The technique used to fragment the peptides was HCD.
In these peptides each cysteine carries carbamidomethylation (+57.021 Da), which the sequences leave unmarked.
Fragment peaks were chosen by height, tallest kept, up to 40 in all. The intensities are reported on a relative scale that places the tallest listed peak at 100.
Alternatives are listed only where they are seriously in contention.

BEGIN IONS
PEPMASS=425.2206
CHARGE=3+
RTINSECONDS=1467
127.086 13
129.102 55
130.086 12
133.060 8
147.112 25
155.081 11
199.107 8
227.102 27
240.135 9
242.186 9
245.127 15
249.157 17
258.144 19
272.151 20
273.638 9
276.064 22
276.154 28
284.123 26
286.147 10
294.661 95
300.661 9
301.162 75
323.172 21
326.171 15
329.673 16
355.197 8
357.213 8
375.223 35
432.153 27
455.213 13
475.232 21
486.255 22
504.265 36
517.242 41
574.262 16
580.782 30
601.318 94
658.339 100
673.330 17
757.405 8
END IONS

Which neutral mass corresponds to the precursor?
The neutral mass is 1272.640 Da, from (m/z − 1.00728) × 3.

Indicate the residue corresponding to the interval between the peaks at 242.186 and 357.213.
The gap is 115.027, which matches aspartate (D), residue mass 115.027.

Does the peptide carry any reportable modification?
No, there is none to report.

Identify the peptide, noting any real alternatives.
LKDCVGPEVEK
Match probability: 0.99
Not ruled out: -

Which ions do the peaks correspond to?
y1 147.112, y2 276.154, y3 375.223, y4 504.265, y5 601.318, y5 2+ 301.162, y6 658.339, y6 2+ 329.673, y7 757.405, y10 2+ 580.782, b2 242.186, b3 357.213, b4 517.242, b6 673.330, y1-H2O 129.102, y1-NH3 130.086, y2-H2O 258.144, y4-H2O 486.255, int. GP-CO 127.086, int. GP 155.081, int. PE-CO 199.107, int. PE 227.102, int. DC 276.064, int. GPE 284.123, int. PEV 326.171, int. DCVG 432.153, int. PEVE 455.213

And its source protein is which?
Phosphoglycerate kinase 1 (PGK1, P00558), residues 96 to 106.

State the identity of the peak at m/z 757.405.
At m/z 757.405: y7, corresponding to the last 7 residues (VGPEVEK), charge 1+.